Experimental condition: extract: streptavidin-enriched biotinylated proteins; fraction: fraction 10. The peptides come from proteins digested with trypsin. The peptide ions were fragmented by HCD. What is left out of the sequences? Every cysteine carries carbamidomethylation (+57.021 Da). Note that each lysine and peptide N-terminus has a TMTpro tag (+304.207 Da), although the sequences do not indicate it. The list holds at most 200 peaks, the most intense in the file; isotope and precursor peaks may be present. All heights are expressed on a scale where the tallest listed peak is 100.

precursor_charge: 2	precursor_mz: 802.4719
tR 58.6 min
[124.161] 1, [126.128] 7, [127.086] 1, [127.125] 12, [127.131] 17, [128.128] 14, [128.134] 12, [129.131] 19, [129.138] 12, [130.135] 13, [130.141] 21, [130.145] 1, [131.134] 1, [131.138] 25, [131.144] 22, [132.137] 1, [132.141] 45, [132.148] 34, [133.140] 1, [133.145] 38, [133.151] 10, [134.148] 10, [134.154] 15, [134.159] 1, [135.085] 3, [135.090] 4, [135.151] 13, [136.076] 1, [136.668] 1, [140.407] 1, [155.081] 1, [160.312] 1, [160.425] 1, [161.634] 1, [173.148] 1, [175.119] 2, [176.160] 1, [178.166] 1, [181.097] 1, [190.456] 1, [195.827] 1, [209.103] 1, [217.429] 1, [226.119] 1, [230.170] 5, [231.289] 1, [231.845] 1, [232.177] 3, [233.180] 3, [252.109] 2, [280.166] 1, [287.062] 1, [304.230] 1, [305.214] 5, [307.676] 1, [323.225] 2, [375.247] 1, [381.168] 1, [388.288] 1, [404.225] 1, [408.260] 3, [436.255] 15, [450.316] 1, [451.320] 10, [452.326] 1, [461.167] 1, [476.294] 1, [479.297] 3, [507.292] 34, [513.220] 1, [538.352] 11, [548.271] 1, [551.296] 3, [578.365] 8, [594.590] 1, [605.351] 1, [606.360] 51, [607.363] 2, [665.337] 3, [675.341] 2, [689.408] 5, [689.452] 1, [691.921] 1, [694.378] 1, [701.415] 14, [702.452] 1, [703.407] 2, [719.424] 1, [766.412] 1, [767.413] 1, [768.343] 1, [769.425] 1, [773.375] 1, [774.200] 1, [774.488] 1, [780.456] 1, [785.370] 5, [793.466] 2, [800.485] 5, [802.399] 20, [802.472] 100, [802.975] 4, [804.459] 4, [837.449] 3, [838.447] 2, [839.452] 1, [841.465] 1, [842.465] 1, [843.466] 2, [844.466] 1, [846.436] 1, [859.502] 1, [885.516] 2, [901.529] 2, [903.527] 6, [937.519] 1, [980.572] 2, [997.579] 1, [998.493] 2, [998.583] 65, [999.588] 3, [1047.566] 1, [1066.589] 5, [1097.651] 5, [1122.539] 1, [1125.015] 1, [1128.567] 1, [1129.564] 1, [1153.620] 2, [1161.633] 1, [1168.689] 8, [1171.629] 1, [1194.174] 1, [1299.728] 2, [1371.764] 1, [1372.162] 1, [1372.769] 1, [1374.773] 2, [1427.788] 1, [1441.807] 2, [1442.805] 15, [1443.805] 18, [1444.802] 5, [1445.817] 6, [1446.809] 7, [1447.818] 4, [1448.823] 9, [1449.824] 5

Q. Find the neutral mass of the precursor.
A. M = (m/z − 1.00728) × 2 = 1602.929 Da.

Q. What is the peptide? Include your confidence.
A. MAVPTVYSK
Certainty: 99%
Lower-ranked matches: none found

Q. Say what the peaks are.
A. reporter at 126.128 | reporter at 127.125 | reporter at 127.131 | reporter at 128.128 | reporter at 128.134 | reporter at 129.131 | reporter at 129.138 | reporter at 130.135 | reporter at 130.141 | reporter at 130.145 | reporter at 131.134 | reporter at 131.138 | reporter at 131.144 | reporter at 132.137 | reporter at 132.141 | reporter at 132.148 | reporter at 133.140 | reporter at 133.145 | reporter at 133.151 | reporter at 134.148 | reporter at 134.154 | reporter at 134.159 | reporter at 135.151 | immonium Y at 136.076 | intact tag at 305.214 | a1 at 408.260 | b1 at 436.255 | y1 at 451.320 | y1 isotope at 452.326 | a2 at 479.297 | b2 at 507.292 | y2 at 538.352 | internal-PTVYS at 548.271 | a3 at 578.365 | b3 at 606.360 | b3 isotope at 607.363 | y3 at 701.415 | b4 at 703.407 | p-H2O^2 at 793.466 | y4 at 800.485 | p^2 at 802.472 | p^2 isotope at 802.975 | b5 at 804.459 | b6-H2O at 885.516 | y5 at 901.529 | b6 at 903.527 | y6-H2O at 980.572 | y6 at 998.583 | y6 isotope at 999.588 | b7 at 1066.589 | y7 at 1097.651 | b8 at 1153.620 | y8 at 1168.689

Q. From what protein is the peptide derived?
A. Malonate--CoA ligase ACSF3, mitochondrial (Acsf3, Q3URE1), residues 291 to 299.

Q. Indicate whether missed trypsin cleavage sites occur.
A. None.

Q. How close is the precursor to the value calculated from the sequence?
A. The mass error is -0.5 ppm, as the calculated m/z is 802.4723.